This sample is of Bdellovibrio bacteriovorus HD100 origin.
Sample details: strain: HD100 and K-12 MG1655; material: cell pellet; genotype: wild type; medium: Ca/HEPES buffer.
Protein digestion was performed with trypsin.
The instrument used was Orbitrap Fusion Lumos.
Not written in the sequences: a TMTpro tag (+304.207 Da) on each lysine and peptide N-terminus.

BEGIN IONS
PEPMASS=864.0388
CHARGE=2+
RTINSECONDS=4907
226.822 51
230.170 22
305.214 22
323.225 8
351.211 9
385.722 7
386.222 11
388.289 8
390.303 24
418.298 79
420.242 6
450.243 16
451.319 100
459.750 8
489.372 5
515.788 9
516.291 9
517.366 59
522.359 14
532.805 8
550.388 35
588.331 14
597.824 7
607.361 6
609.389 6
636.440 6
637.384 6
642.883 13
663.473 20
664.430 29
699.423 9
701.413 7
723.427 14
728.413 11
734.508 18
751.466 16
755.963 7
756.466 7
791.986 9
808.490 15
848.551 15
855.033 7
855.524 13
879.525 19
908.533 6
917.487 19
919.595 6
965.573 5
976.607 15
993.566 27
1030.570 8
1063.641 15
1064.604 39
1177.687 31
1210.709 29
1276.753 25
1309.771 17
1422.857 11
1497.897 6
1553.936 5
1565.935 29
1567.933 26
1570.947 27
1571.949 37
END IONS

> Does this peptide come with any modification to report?
No.

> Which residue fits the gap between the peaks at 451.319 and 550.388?
A residue mass of 99.068, that of valine (V), matches the observed gap of 99.069.

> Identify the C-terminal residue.
Residue: lysine (K).

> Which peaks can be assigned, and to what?
y1 at 451.32, y2 at 550.39, y3 at 663.47, y4 at 734.51, y5 at 848.55, y6 at 919.60, y7 at 976.61, y8 at 1063.64, y9 at 1210.71, y10 at 1309.77, b1 at 418.30, b2 at 517.37, b3 at 664.43, b4 at 751.47, b5 at 808.49, b6 at 879.53, b7 at 993.57, b8 at 1064.60, b9 at 1177.69, b10 at 1276.75, a1 at 390.30, a2 at 489.37, a3 at 636.44, a7 at 965.57, precursor-H2O^2 at 855.03, precursor-NH3^2 at 855.52, whole tag at 305.21

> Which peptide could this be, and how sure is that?
LVFSGANALVK
Probability: 0.99

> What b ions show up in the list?
b1, b2, b3, b4, b5, b6, b7, b8, b9 and b10.

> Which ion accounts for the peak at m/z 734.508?
Peak m/z 734.508 -> y4: the last 4 residues (ALVK), charge 1+.

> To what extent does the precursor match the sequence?
Expected m/z 864.0392; deviation -0.5 ppm.